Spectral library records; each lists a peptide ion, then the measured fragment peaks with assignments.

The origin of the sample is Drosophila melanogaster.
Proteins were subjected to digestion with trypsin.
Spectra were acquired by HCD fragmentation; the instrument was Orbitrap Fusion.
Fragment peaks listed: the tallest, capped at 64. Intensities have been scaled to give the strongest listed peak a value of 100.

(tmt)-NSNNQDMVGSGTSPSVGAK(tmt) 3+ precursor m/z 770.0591
157.0971 Th / 7 <VG internal>
167.0814 Th / 5 <SP-H2O internal>
171.0762 Th / 8
175.1190 Th / 3
185.0920 Th / 7 <SP internal>
228.0976 Th / 5
230.1699 Th / 28 <intact tag>
244.0926 Th / 3 <QD internal>
248.1800 Th / 3
254.1130 Th / 4
266.1495 Th / 4
285.1190 Th / 4
321.6551 Th / 3
330.1685 Th / 5
338.6823 Th / 3
343.2537 Th / 3
344.2124 Th / 11 <b1>
354.1407 Th / 3
372.1511 Th / 3
376.2750 Th / 27 <y1>
385.6844 Th / 2
394.1975 Th / 4
394.2466 Th / 8 <y6²⁺>
403.1683 Th / 3
414.2907 Th / 5
431.2443 Th / 6 <b2>
434.6845 Th / 11
442.7058 Th / 3
443.1978 Th / 18
445.2597 Th / 5
447.3121 Th / 15 <y2>
451.7112 Th / 17
504.3336 Th / 78 <y3>
530.3223 Th / 4
530.3472 Th / 3
545.2872 Th / 14 <b3>
558.3442 Th / 15
603.4019 Th / 24 <y4>
631.3358 Th / 3 <a4>
659.3300 Th / 17 <b4>
676.3558 Th / 2
690.4338 Th / 23 <y5>
700.4184 Th / 3
706.3604 Th / 4
737.9104 Th / 4
759.3945 Th / 4 <a5>
787.3908 Th / 12 <b5>
787.4866 Th / 75 <y6>
874.5190 Th / 14 <y7>
885.3893 Th / 11 <b6-NH3>
901.4130 Th / 3
902.4155 Th / 100 <b6>
975.5669 Th / 5 <y8>
1005.4616 Th / 6 <a7>
1016.4285 Th / 6 <b7-NH3>
1032.5870 Th / 5 <y9>
1033.4556 Th / 46 <b7>
1104.5273 Th / 7 <a8>
1115.4974 Th / 3 <b8-NH3>
1132.5238 Th / 20 <b8>
1158.6318 Th / 3 <y11-H2O>
1176.6399 Th / 9 <y11>
1189.5460 Th / 8 <b9>
1276.5787 Th / 3 <b10>
Chance of being right: 99%

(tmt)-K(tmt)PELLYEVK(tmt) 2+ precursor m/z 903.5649
173.1492 Th / 6
175.1186 Th / 7
175.1560 Th / 4
176.1593 Th / 6
186.1526 Th / 4
188.1592 Th / 6
227.1024 Th / 4 <PE internal>
229.1662 Th / 3
230.1697 Th / 100 <intact tag>
247.1961 Th / 3
248.1802 Th / 6
273.2119 Th / 2
313.2430 Th / 4
315.2586 Th / 4
340.1858 Th / 7 <PEL internal>
343.2535 Th / 5
344.2122 Th / 3
354.1653 Th / 3
359.2487 Th / 2 <y1-NH3>
376.2747 Th / 42 <y1>
432.3109 Th / 3
453.2696 Th / 3 <PELL internal>
463.3067 Th / 7
475.3430 Th / 23 <y2>
516.1559 Th / 3
520.3481 Th / 4 <b5²⁺>
559.4318 Th / 31 <a1>
576.3896 Th / 3
586.4250 Th / 5
587.4268 Th / 84 <b1>
601.8792 Th / 3 <b6²⁺>
604.3854 Th / 15 <y3>
646.3514 Th / 5
666.4012 Th / 9 <b7²⁺>
745.3747 Th / 5 <PELLYE internal>
767.4483 Th / 18 <y4>
785.5276 Th / 3 <a3>
791.4805 Th / 3
813.5223 Th / 14 <b3>
825.0046 Th / 3
826.0093 Th / 4
880.5330 Th / 7 <y5>
894.5649 Th / 3 <parent-H2O²⁺>
898.6101 Th / 4 <a4>
926.6055 Th / 12 <b4>
993.6169 Th / 8 <y6>
1011.6919 Th / 3 <a5>
1039.6893 Th / 16 <b5>
1062.5851 Th / 3
1063.5853 Th / 3
1064.5945 Th / 4
1122.6573 Th / 3 <y7>
1176.6752 Th / 2
1201.6995 Th / 3 <y8-H2O>
1202.7556 Th / 7 <b6>
1219.7108 Th / 53 <y8>
1303.8021 Th / 3 <a7>
1331.7938 Th / 16 <b7>
1430.8641 Th / 6 <b8>
1464.7034 Th / 2
1576.9658 Th / 5
1648.0043 Th / 7
1649.0046 Th / 20
1651.0117 Th / 20
Chance of being right: 90%

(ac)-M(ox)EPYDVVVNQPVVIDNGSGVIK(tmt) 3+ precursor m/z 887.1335
120.0808 Th / 6
132.0767 Th / 6
136.0757 Th / 14 <immonium Y>
162.0582 Th / 5 <a1>
169.1334 Th / 19 <PV-CO internal>
171.1490 Th / 5 <VV-CO internal>
175.1188 Th / 7
185.1646 Th / 6
190.0531 Th / 62 <b1>
197.1283 Th / 26 <PV internal>
199.1441 Th / 7 <VV internal>
209.0918 Th / 5
214.1183 Th / 8 <VN internal>
226.0819 Th / 8
230.1699 Th / 55 <intact tag>
233.1281 Th / 16 <PY-CO internal>
243.1085 Th / 19 <NQ internal>
248.1804 Th / 5
255.0971 Th / 13 <b2-CH4SO>
261.1230 Th / 9 <PY internal>
279.0967 Th / 10 <YD internal>
296.1964 Th / 19 <PVV internal>
313.1867 Th / 5 <VVN internal>
314.1707 Th / 7 <DVV internal>
319.0954 Th / 13 <b2>
342.1763 Th / 11 <VNQ internal>
343.2535 Th / 5
376.1496 Th / 100 <PYD internal>
376.2751 Th / 97 <y1>
422.2033 Th / 5
439.2292 Th / 5 <VNQP internal>
441.1760 Th / 6
441.2444 Th / 6 <VVNQ internal>
447.2230 Th / 20
475.2179 Th / 34 <PYDV internal>
487.1816 Th / 29
489.3590 Th / 95 <y2>
505.1924 Th / 28 <EPYD internal>
513.1927 Th / 5
538.2973 Th / 5
546.2915 Th / 6
558.2550 Th / 6
574.2861 Th / 18 <PYDVV internal>
576.2643 Th / 5
586.2500 Th / 9
588.4275 Th / 14 <y3>
604.2612 Th / 6
645.4489 Th / 45 <y4>
673.3547 Th / 8 <PYDVVV internal>
685.3184 Th / 5
694.2378 Th / 18 <b5>
703.3295 Th / 8
732.4807 Th / 18 <y5>
789.5023 Th / 30 <y6>
793.3067 Th / 10 <b6>
903.5453 Th / 26 <y7>
915.4475 Th / 7
1000.5616 Th / 6 <y8-H2O>
1001.5441 Th / 10 <y8-NH3>
1018.5722 Th / 33 <y8>
1114.6312 Th / 6 <y9-NH3>
1131.6554 Th / 24 <y9>
1230.7227 Th / 15 <y10>
1426.8435 Th / 14 <y12>
Chance of being right: 99%